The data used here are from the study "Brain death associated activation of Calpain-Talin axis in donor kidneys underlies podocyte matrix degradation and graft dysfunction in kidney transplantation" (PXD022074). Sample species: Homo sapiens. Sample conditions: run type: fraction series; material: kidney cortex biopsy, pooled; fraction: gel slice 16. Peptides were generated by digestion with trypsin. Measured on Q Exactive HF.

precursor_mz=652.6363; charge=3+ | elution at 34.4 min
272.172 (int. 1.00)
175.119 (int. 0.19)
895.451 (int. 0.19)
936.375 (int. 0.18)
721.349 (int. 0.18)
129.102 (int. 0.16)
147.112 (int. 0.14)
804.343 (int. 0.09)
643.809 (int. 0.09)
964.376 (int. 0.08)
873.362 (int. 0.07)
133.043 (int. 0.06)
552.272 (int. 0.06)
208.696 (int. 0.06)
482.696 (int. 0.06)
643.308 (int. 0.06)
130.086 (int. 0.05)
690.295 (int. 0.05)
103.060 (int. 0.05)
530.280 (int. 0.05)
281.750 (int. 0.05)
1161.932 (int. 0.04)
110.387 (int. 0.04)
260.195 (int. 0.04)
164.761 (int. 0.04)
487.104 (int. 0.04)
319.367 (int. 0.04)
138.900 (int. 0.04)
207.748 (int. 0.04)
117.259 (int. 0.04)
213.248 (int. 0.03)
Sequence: IREMC(+57.02)NC(+57.02)PPLSNPDPR
Confidence in the match: 0.90
Mods: carbamidomethylation on C5 and carbamidomethylation on C7; Calculated mass: 1954.8812 Da; Error: +3.0 ppm; Bonds covered: 7 of 15; Taxon: Homo sapiens; Residues whose order the peaks leave open: I1-M4, P9-D14
Assigned peaks: y1 175.12, y2 272.17, y8 895.45, b4 530.28, b5 690.30, b6 804.34, b7 964.38, b7²⁺ 482.70, imm(C(cam)) 133.04